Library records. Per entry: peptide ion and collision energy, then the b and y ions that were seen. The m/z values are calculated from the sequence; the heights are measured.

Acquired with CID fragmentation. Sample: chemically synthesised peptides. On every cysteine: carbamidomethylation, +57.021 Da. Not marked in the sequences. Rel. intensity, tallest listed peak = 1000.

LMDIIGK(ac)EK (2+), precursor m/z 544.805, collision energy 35
245.1318,170 (b2)
276.1554,50 (y2)
308.6869,10 (y5++)
360.1588,190 (b3)
422.7424,20 (y7++)
446.2609,90 (y3)
471.7519,40 (b8++)
473.2428,250 (b4)
488.2626,180 (y8++)
503.2824,620 (y4)
586.3269,240 (b5)
616.3665,510 (y5)
643.3484,30 (b6)
729.4505,140 (y6)
813.4539,50 (b7)
844.4775,1000 (y7)
942.4965,80 (b8)
975.5179,50 (y8)

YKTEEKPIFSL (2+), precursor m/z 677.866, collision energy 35
219.1339,73 (y2)
292.1656,333 (b2)
326.1529,115 (b5++)
352.7207,31 (y6++)
366.2024,73 (y3)
390.2003,31 (b6++)
393.2133,83 (b3)
417.2420,31 (y7++)
438.7267,31 (b7++)
479.2864,52 (y4)
481.7633,42 (y8++)
495.2687,52 (b8++)
522.2559,115 (b4)
532.2871,62 (y9++)
568.8030,250 (b9++)
576.3392,406 (y5)
596.3346,271 (y10++)
612.3190,760 (b10++)
651.2985,344 (b5)
704.4341,208 (y6)
779.3934,281 (b6)
833.4767,271 (y7)
876.4462,42 (b7)
962.5193,229 (y8)
989.5302,312 (b8)
1063.5670,1000 (y9)
1136.5986,229 (b9)
1223.6306,42 (b10)

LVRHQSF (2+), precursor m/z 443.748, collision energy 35
166.0863,130 (y1)
213.1598,40 (b2)
253.1183,170 (y2)
253.6635,20 (b4++)
317.6928,320 (b5++)
337.6721,50 (y5++)
361.2088,1000 (b6++)
369.2609,100 (b3)
381.1768,80 (y3)
387.2063,80 (y6++)
506.3198,330 (b4)
518.2358,60 (y4)
634.3784,280 (b5)
674.3369,200 (y5)
721.4104,20 (b6)
773.4053,10 (y6)

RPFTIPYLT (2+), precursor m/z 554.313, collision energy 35
233.1496,30 (y2)
254.1611,10 (b2)
356.7107,20 (b6++)
438.2423,70 (b7++)
493.2657,230 (y4)
494.7844,1000 (b8++)
502.2773,20 (b4)
615.3613,220 (b5)
875.4774,160 (b7)
988.5615,100 (b8)

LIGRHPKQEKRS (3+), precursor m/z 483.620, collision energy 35
227.1754,86 (b2)
324.1772,14 (y5++)
337.7085,43 (b6++)
388.2247,57 (y6++)
390.2459,214 (y3)
401.7560,257 (b7++)
436.7511,1000 (y7++)
440.2980,171 (b4)
465.7852,643 (b8++)
519.2885,114 (y4)
530.3065,214 (b9++)
577.3569,657 (b5)
594.3540,43 (b10++)
611.8418,900 (y10++)
647.3471,357 (y5)
668.3839,371 (y11++)
672.4045,100 (b11++)
775.4421,29 (y6)
872.4948,14 (y7)

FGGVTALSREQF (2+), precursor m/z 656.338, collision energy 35
205.0972,30 (b2)
262.1186,100 (b3)
294.1448,50 (y2)
361.1870,130 (b4)
423.1874,30 (y3)
445.2481,30 (b9++)
462.2347,60 (b5)
476.2484,10 (y8++)
509.7694,50 (b10++)
525.7825,20 (y9++)
533.2719,200 (b6)
554.2933,20 (y10++)
573.7988,1000 (b11++)
579.2885,250 (y4)
582.8040,40 (y11++)
646.3559,180 (b7)
666.3206,620 (y5)
733.3879,70 (b8)
779.4046,520 (y6)
850.4418,320 (y7)
889.4890,230 (b9)
951.4894,720 (y8)
1018.5316,270 (b10)
1050.5579,20 (y9)
1107.5793,30 (y10)
1146.5902,40 (b11)

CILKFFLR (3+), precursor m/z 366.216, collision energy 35
144.6051,10 (y2++)
175.1190,50 (y1)
218.1394,60 (y3++)
258.1541,40 (b4++)
274.1220,210 (b2)
288.2030,450 (y2)
291.6736,380 (y4++)
331.6884,80 (b5++)
355.7210,270 (y5++)
387.2061,90 (b3)
405.2226,50 (b6++)
412.2631,1000 (y6++)
435.2714,390 (y3)
468.8051,260 (y7++)
515.3010,60 (b4)
582.3398,370 (y4)
662.3694,30 (b5)
710.4348,20 (y5)